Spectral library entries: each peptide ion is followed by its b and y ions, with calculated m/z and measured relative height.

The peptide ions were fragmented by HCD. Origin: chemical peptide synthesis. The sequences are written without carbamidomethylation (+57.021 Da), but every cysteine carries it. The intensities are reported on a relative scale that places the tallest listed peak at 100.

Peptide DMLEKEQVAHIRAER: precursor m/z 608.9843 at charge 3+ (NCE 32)
175.12 (50) y1+ / 247.07 (41) b2+ / 322.70 (3) y5++ / 360.16 (13) b3+ / 375.20 (4) y3+ /
391.23 (3) y6++ / 426.74 (6) y7++ / 476.28 (9) y8++ / 531.30 (4) y4+ / 540.31 (29) y9++ /
591.28 (4) b10++ / 604.83 (82) y10++ / 668.88 (79) y11++ / 733.40 (100) y12++ / 746.34 (4) b6+ /
781.44 (8) y6+ / 789.94 (67) y13++

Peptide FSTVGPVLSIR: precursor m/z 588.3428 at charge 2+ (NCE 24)
175.12 (2) y1+ / 235.11 (11) b2+ / 288.20 (1) y2+ / 336.16 (8) b3+ / 342.72 (6) y6++ /
371.23 (6) y7++ / 375.24 (7) y3+ / 420.77 (3) y8++ / 435.22 (7) b4+ / 471.29 (13) y9++ /
488.32 (5) y4+ / 492.25 (6) b5+ / 514.81 (3) y10++ / 587.39 (1) y5+ / 589.30 (1) b6+ /
684.44 (47) y6+ / 688.37 (1) b7+ / 741.46 (100) y7+ / 801.45 (1) b8+ / 840.53 (21) y8+ /
888.48 (1) b9+ / 941.58 (13) y9+ / 1028.61 (4) y10+

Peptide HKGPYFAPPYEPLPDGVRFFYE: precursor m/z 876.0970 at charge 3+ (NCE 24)
148.06 (3) y1+ / 266.16 (5) b2+ / 311.12 (8) y2+ / 401.21 (3) b7++ / 449.73 (12) b8++ /
459.23 (1) y7++ / 498.26 (7) b9++ / 565.27 (68) y9++ / 579.79 (14) b10++ / 583.30 (1) b5+ /
605.26 (1) y4+ / 621.81 (2) y10++ / 644.31 (72) b11++ / 670.34 (35) y11++ / 692.84 (33) b12++ /
730.37 (5) b6+ / 734.86 (5) y12++ / 749.38 (80) b13++ / 761.36 (3) y5+ / 797.91 (3) b14++ /
801.40 (46) b7+ / 855.42 (3) b15++ / 860.43 (2) y6+ / 864.92 (2) y14++ / 883.93 (1) b16++ /
898.46 (5) b8+ / 913.44 (49) y15++ / 917.45 (12) y7+ / 933.46 (1) b17++ / 948.96 (3) y16++ /
995.51 (1) b9+ / 1011.52 (3) b18++ / 1032.48 (6) y8+ / 1085.05 (1) b19++ / 1129.53 (100) y9+ /
1152.55 (1) y19++ / 1158.57 (13) b10+ / 1158.58 (13) b20++ / 1181.06 (1) y20++ / 1240.12 (3) b21++ /
1242.62 (5) y10+ / 1287.62 (38) b11+ / 1339.67 (36) y11+ / 1468.71 (3) y12+ / 1497.75 (13) b13+ /
1631.77 (1) y13+ / 1728.83 (3) y14+ / 1825.88 (1) y15+

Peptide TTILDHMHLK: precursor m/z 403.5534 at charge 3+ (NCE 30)
147.11 (60) y1+ / 203.10 (50) b2+ / 260.20 (30) y2+ / 333.18 (52) y5++ / 390.69 (34) y6++ /
397.26 (47) y3+ / 447.24 (100) y7++ / 503.78 (53) y8++ / 528.30 (41) y4+ / 554.30 (22) y9++ /
665.36 (45) y5+ / 780.38 (91) y6+ / 893.47 (75) y7+

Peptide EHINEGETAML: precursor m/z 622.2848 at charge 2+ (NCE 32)
132.10 (43) y1+ / 263.14 (65) y2+ / 267.11 (36) b2+ / 380.19 (26) b3+ / 491.22 (30) b9++ /
680.30 (24) b6+ / 809.34 (44) b7+ / 910.39 (43) b8+ / 981.43 (100) b9+

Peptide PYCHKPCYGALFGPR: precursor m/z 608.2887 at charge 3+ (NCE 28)
175.12 (76) y1+ / 261.12 (31) b2+ / 272.17 (7) y2+ / 329.19 (12) y3+ / 343.66 (8) b5++ /
359.21 (7) y7++ / 421.15 (18) b3+ / 472.20 (15) b7++ / 476.26 (33) y4+ / 553.73 (23) b8++ /
558.21 (15) b4+ / 569.28 (32) y10++ / 582.24 (11) b9++ / 589.35 (22) y5+ / 617.76 (12) b10++ /
633.33 (41) y11++ / 660.38 (7) y6+ / 674.30 (16) b11++ / 686.31 (18) b5+ / 701.86 (39) y12++ /
717.40 (38) y7+ / 747.84 (6) b12++ / 776.35 (7) b13++ / 781.87 (100) y13++ / 863.40 (62) y14++ /
880.47 (17) y8+ / 1040.50 (9) y9+ / 1137.55 (74) y10+

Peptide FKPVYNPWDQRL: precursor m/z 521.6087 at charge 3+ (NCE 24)
132.10 (4) y1+ / 266.15 (1) y4++ / 276.17 (17) b2+ / 288.20 (2) y2+ / 375.20 (11) b6++ /
407.71 (100) y6++ / 416.26 (25) y3+ / 423.73 (6) b7++ / 464.74 (6) y7++ / 472.29 (3) b4+ /
516.77 (3) b8++ / 531.29 (59) y4+ / 574.28 (2) b9++ / 635.36 (8) b5+ / 644.33 (23) y10++ /
708.38 (3) y11++ / 716.36 (2) b11++ / 717.37 (24) y5+ / 749.40 (25) b6+ / 814.42 (47) y6+ /
846.45 (4) b7+ / 928.46 (2) y7+ / 1091.53 (3) y8+

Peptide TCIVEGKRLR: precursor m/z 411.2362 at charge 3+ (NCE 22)
175.12 (2) y1+ / 262.09 (18) b2+ / 315.21 (4) y5++ / 375.17 (2) b3+ / 379.74 (4) y6++ /
429.27 (27) y7++ / 485.81 (100) y8++ / 565.83 (26) y9++ / 603.28 (1) b5+

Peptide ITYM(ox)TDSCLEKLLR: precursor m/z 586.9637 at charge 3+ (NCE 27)
175.12 (8) y1+ / 215.14 (35) b2+ / 288.20 (7) y2+ / 401.29 (6) y3+ / 509.79 (15) y8++ /
525.24 (2) b4+ / 529.38 (6) y4+ / 567.30 (13) y9++ / 617.83 (54) y10++ / 658.42 (7) y5+ /
691.34 (71) y11++ / 771.51 (4) y6+ / 772.88 (100) y12++ / 823.40 (70) y13++ / 931.54 (3) y7+ /
1018.57 (7) y8+ / 1133.60 (3) y9+ / 1234.65 (8) y10+

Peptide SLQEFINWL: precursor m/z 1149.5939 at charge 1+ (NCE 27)
201.12 (7) b2+ / 318.18 (14) y2+ / 329.18 (22) b3+ / 432.22 (12) y3+ / 458.22 (63) b4+ /
545.31 (8) y4+ / 605.29 (100) b5+ / 692.38 (7) y5+ / 718.38 (65) b6+ / 821.42 (3) y6+ /
832.42 (28) b7+ / 949.48 (5) y7+ / 1018.50 (86) b8+

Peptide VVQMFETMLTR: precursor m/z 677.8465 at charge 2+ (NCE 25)
175.12 (9) y1+ / 199.14 (55) b2+ / 276.17 (21) y2+ / 327.20 (100) b3+ / 389.25 (21) y3+ /
449.23 (7) y7++ / 458.24 (20) b4+ / 514.75 (2) y8++ / 520.29 (20) y4+ / 578.78 (60) y9++ /
605.31 (10) b5+ / 621.34 (45) y5+ / 628.31 (8) y10++ / 734.35 (5) b6+ / 750.38 (57) y6+ /
835.40 (3) b7+ / 897.45 (93) y7+ / 966.44 (2) b8+ / 1028.49 (88) y8+ / 1079.53 (2) b9+ /
1156.55 (58) y9+ / 1255.62 (2) y10+

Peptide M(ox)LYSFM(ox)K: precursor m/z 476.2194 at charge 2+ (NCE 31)
147.11 (29) y1+ / 261.13 (44) b2+ / 294.15 (51) y2+ / 346.16 (5) y5++ / 402.70 (5) y6++ /
424.19 (24) b3+ / 441.22 (37) y3+ / 528.25 (87) y4+ / 658.29 (9) b5+ / 691.31 (100) y5+ /
804.40 (18) y6+

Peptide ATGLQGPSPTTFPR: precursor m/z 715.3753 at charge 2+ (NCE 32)
173.09 (5) b2+ / 175.12 (2) y1+ / 230.11 (5) b3+ / 272.17 (11) y2+ / 343.20 (9) b4+ /
419.24 (5) y3+ / 451.74 (2) y8++ / 471.26 (4) b5+ / 480.25 (1) y9++ / 520.29 (3) y4+ /
528.28 (1) b6+ / 544.28 (2) y10++ / 621.34 (2) y5+ / 718.39 (20) y6+ / 805.42 (5) y7+ /
902.47 (49) y8+ / 959.49 (100) y9+ / 1087.55 (33) y10+ / 1200.64 (1) y11+ / 1257.66 (4) y12+